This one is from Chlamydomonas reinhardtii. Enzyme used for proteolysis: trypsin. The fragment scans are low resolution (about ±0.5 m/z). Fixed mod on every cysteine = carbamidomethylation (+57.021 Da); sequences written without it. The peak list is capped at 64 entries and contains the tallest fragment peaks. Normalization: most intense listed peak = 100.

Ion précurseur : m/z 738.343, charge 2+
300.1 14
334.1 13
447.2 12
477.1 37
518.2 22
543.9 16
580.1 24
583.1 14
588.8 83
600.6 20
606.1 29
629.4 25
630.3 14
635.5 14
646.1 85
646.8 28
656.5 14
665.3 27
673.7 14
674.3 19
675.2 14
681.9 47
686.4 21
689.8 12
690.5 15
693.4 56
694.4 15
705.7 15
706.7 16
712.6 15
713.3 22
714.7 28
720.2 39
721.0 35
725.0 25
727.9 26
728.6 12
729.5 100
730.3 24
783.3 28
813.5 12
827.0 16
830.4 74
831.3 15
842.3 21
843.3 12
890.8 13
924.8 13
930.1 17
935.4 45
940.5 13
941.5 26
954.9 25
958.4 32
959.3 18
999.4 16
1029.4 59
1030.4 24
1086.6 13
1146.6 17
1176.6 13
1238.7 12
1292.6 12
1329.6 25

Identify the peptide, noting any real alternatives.
1) LADFAQHSESNEK | almost certain

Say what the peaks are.
477.1 (y4); 606.1 (y5); 693.4 (y6); 830.4 (y7); 958.4 (y8); 1029.4 (y9); 1176.6 (y10); 588.8 (y10 2+); 681.9 (y12 2+); 300.1 (b3); 447.2 (b4); 518.2 (b5); 783.3 (b7); 999.4 (b9); 1086.6 (b10); 1329.6 (b12); 646.1 (b6 or y11 2+); 729.5 (precursor-H2O 2+); 694.4 (y6 isotope); 831.3 (y7 isotope); 959.3 (y8 isotope); 1030.4 (y9 isotope)

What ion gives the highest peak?
The signal at m/z 729.5 is annotated precursor-H2O 2+: the whole peptide after loss of water.

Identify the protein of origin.
MPN domain-containing protein (CHLRE_01g011500v5, A0A2K3E5K0), residues 232 to 244.